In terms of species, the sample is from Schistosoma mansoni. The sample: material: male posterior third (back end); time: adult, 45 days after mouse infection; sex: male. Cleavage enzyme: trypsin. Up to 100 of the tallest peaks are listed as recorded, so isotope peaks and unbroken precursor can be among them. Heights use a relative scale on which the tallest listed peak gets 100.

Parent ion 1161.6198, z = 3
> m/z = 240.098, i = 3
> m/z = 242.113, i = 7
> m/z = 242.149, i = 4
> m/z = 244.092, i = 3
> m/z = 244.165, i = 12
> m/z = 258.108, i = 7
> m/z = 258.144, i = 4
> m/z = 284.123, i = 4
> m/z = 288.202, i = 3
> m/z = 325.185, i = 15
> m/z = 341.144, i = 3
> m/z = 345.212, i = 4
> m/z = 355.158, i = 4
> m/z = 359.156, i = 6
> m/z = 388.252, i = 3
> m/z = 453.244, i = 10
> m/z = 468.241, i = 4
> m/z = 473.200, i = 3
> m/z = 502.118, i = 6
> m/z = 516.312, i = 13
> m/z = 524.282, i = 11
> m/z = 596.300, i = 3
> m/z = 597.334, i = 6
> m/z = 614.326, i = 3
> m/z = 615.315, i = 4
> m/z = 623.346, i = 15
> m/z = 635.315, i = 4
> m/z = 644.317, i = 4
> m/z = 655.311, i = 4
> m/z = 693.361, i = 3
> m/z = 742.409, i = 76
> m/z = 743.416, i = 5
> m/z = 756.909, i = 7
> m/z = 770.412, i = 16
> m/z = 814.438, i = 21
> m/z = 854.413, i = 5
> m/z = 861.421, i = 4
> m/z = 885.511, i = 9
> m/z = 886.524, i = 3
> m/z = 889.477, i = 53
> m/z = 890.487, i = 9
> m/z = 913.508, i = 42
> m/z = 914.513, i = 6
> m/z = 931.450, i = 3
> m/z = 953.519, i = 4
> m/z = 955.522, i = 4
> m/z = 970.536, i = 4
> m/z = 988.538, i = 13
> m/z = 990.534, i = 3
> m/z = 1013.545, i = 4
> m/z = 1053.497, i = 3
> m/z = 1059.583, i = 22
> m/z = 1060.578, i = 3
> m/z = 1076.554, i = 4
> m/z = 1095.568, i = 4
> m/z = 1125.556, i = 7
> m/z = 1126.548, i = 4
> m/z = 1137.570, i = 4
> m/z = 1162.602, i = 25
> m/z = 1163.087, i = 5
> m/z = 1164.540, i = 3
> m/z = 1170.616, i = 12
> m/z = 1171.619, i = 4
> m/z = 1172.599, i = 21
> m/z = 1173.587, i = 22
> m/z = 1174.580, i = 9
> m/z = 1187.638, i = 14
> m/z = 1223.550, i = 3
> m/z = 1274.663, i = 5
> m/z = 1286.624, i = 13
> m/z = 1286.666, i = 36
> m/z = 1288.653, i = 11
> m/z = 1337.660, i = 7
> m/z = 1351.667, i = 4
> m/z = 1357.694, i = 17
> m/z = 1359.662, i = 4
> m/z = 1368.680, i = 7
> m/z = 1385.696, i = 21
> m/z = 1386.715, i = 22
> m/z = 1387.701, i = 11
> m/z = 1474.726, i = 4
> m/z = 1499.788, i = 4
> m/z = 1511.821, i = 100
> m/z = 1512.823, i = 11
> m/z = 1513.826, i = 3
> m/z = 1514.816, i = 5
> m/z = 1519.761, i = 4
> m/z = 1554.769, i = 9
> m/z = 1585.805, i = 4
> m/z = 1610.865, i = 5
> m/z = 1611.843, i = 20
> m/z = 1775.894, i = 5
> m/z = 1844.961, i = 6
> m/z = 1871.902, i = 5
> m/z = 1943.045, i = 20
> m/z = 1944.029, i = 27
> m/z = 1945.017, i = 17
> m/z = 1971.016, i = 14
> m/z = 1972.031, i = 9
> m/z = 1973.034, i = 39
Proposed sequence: IRQESSLVGSDGGVLSSTVVPQVQAVFPEGALQK
Confidence: secure, 99%
Intensity explained: 55%; Stretches of unproven order: I1-S5, S6-L7, S10-D11, L15-S16, S17-V19, P21-V23, P28-E29, G30-A31, L32-K34
Peak annotations: 240.10 is QE-H2O internal, 242.15 is LQ internal, 258.11 is QE internal, 258.14 is y(2)-NH3, 284.12 is PEG internal, 325.19 is VPQ internal, 355.16 is PEGA internal, 359.16 is VGSD internal, 388.25 is y(3), 453.24 is PQVQ internal, 468.24 is PEGAL internal, 516.31 is y(5), 524.28 is PQVQA internal, 596.30 is PEGALQ internal, 614.33 is b(5), 615.32 is b(12)++, 623.35 is PQVQAV internal, 635.32 is b(13)-NH3++, 693.36 is b(14)++, 742.41 is y(7), 743.42 is y(7) 13C, 814.44 is b(7), 885.51 is a(8), 889.48 is y(8), 890.49 is y(8) 13C, 913.51 is b(8), 914.51 is b(8) 13C, 953.52 is b(9)-NH3, 970.54 is b(9), 988.54 is y(9), 1059.58 is y(10), 1060.58 is y(10) 13C, 1170.62 is y(11)-NH3, 1171.62 is y(11)-NH3 13C, 1172.60 is b(11), 1187.64 is y(11), 1286.62 is b(13), 1368.68 is b(14)-NH3, 1385.70 is b(14), 1511.82 is y(14), 1512.82 is y(14) 13C, 1513.83 is y(14) 13C2, 1585.81 is b(16), 1610.87 is y(15)